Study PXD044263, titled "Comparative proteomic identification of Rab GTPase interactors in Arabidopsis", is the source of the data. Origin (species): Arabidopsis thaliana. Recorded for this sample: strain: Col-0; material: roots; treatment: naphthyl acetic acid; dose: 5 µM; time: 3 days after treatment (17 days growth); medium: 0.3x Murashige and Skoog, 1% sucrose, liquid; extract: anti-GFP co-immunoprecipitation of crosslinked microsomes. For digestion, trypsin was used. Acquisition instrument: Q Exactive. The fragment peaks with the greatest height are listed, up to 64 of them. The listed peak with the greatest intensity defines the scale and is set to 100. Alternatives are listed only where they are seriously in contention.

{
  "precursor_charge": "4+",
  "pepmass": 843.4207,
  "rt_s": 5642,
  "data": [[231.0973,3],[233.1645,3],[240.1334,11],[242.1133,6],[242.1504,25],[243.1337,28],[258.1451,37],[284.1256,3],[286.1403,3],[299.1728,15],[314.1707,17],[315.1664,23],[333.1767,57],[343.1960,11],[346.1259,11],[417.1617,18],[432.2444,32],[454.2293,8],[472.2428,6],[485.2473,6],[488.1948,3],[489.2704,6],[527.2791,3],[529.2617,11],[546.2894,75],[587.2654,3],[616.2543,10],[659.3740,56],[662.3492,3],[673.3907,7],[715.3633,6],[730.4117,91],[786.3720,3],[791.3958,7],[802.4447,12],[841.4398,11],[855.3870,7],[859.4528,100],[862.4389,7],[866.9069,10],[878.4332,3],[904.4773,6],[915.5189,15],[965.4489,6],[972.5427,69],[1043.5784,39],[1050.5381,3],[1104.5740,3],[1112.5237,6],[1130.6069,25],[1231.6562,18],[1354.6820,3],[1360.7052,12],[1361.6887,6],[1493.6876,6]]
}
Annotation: 231.0973 is internal TE; 240.1334 is internal EK-H2O; 242.1504 is b3+; 243.1337 is internal IE; 258.1451 is internal EK; 286.1403 is internal VE[Carbamidomethyl]; 299.1728 is internal ALN; 314.1707 is internal ALE; 315.1664 is y2-H2O+; 333.1767 is y2+; 343.1960 is b4+; 346.1259 is internal TED; 417.1617 is internal ATED; 432.2444 is y3+; 454.2293 is b5-H2O+; 472.2428 is b5+; 529.2617 is y4-NH3+; 546.2894 is y4+; 587.2654 is b6+; 659.3740 is y5+; 730.4117 is y6+; 786.3720 is b8+; 841.4398 is y7-H2O+; 855.3870 is b9-H2O+; 859.4528 is y7+; 862.4389 is y23+++; 866.9069 is b17-H2O++; 972.5427 is y8+; 1043.5784 is y9+; 1112.5237 is b21-NH3++; 1130.6069 is y10+; 1231.6562 is y11+; 1360.7052 is y12+; 1493.6876 is b14+
Call: AVATEDAQSYAEKEGLSFIETSALEALNVE[Carbamidomethyl]K [70%]
Precursor neutral mass: 3369.654 Da